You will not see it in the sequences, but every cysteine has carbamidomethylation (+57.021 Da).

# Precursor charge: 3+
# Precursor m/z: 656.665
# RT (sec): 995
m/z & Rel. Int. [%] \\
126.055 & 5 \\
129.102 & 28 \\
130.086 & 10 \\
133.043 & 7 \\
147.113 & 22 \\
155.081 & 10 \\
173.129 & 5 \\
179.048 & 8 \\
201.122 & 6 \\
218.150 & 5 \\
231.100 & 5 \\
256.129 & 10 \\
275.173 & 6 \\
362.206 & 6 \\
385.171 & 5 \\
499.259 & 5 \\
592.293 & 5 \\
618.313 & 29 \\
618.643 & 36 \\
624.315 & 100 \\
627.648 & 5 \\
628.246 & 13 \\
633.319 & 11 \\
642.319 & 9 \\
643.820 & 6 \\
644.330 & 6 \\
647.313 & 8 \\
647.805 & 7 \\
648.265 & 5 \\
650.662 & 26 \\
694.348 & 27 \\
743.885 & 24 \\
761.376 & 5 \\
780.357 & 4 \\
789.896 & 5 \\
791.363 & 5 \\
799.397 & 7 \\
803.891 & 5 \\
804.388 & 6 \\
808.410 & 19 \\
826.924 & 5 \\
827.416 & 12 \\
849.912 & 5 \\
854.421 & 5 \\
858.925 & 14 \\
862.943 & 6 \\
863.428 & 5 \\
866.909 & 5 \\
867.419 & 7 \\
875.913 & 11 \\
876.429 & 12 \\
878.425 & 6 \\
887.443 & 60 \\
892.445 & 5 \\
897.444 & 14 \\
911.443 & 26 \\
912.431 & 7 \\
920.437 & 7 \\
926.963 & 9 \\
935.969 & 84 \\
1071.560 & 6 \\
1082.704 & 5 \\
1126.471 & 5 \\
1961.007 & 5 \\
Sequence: PPGTEVTSQGPRQPSSSGAK
Estimated confidence: 0.99
Other candidates: -
Mods: none
Chemical formula: C81H134N26O31
Calculated monoisotopic mass: 1966.9708 Da
Backbone bonds with an ion: 14 of 19
Measured neutral mass: 1966.973 Da
Fragment annotation: 129.102: y1-H2O, 130.086: y1-NH3, 147.113: y1, 155.081: PG internal, 201.122: y2-NH3, 218.150: y2, 231.100: TE internal, 256.129: PGT internal, 275.173: y3, 362.206: y4, 385.171: PGTE internal, 499.259: y10-NH3^2+, 624.315: y19^3+, 633.319: y7, 643.820: y13^2+, 650.662: prec-H2O^3+, 694.348: y14^2+, 743.885: y15^2+, 761.376: y8, 799.397: y16-H2O^2+, 803.891: b16^2+, 804.388: b16^2+ M+1, 808.410: y16^2+, 849.912: y17-H2O^2+, 858.925: y17^2+, 866.909: b18-H2O^2+, 867.419: b18-NH3^2+, 875.913: b18^2+, 878.425: y18-H2O^2+, 887.443: y18^2+, 897.444: b9, 911.443: b19^2+, 926.963: y19-H2O^2+, 935.969: y19^2+, 1071.560: y11

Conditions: Sample details: run type: standard. Frag. method: HCD. The sample consists of synthetic peptides.